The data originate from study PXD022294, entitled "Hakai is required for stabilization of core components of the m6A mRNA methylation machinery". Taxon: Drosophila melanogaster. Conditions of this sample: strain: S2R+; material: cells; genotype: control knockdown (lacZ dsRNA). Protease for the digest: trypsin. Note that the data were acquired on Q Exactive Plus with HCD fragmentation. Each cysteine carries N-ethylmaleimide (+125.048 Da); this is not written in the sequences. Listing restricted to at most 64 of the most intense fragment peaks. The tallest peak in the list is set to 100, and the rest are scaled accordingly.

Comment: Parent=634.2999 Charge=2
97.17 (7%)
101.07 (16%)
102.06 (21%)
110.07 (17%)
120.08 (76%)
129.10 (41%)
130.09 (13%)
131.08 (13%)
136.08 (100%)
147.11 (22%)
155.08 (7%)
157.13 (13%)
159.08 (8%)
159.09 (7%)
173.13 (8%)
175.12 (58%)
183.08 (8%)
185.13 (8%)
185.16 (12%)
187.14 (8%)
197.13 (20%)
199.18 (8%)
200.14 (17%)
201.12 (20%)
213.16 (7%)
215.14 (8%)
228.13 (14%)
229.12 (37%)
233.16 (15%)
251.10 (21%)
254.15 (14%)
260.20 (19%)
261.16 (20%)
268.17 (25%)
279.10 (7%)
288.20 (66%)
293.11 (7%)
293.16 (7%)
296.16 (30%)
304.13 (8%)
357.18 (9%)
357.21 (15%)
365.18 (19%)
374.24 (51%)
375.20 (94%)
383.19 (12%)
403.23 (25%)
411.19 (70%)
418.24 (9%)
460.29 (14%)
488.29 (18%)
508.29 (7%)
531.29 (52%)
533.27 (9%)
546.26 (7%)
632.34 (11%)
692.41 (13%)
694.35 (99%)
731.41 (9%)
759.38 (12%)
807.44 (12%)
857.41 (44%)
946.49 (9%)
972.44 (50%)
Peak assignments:
175.12,y1
288.20,y2
403.23,y3
531.29,y4
694.35,y5
857.41,y6
972.44,y7
183.08,b2
296.16,b3
411.19,b4
155.08,a2
268.17,a3
383.19,a4
157.13,internal AI-CO
185.13,internal AI
201.12,internal ID-CO
229.12,internal ID
251.10,internal DY-CO
279.10,internal DY
357.18,internal QDL
101.07,imm. Q
136.08,imm. Y
Call: (pyro)-QAIDYYQDLR
Certainty: 99%
PTMs: cyclisation to pyroglutamate on the N-terminus
Error: -2.2 ppm
Explained intensity: 52%
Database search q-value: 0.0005
Neutral mass: 1266.585 Da
Order taken from the database: Q1-A2